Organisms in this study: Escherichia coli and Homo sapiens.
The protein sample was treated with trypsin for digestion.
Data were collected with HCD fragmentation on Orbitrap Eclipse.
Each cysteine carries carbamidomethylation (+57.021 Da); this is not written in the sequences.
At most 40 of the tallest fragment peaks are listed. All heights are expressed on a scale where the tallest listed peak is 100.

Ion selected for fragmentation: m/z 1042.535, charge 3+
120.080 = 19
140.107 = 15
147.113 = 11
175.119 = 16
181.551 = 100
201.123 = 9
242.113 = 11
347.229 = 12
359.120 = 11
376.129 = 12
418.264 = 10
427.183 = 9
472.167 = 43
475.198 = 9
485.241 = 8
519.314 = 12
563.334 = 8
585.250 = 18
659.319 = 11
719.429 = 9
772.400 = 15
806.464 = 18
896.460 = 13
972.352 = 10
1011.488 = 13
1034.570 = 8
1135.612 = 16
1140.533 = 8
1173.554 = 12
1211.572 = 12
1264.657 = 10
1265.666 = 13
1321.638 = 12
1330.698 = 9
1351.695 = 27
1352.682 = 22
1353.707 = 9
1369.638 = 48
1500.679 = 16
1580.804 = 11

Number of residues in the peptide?
Peptide length = 29 residues.

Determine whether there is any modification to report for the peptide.
Yes - propionylation on K5.

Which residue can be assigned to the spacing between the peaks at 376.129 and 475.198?
The match is valine (V): gap 99.069, residue mass 99.068.

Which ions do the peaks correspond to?
mz,ion
147.113,y1 +K
347.229,y3 +SI
418.264,y4 +A
519.314,y5 +T
719.429,y7 +SL
806.464,y8 +S
1034.570,y10 +DL
1135.612,y11 +T
1264.657,y12 +E
1351.695,y13 +S
376.129,b3 +CSQ
475.198,b4 +V
659.319,b5 +K(prop)
772.400,b6 +L
1173.554,b11
201.123,y4-NH3^2
485.241,b9-H2O^2
120.080,imm F
1265.666,y12 13C

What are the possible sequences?
CSQVK(prop)LGSAADFLLDISETDLSSLTASIK, strong

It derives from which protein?
Filamin-B (FLNB, O75369, Homo sapiens), residues 1915 to 1943.

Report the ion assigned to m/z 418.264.
That peak, m/z 418.264, is y4: the last 4 residues (ASIK), charge 1+.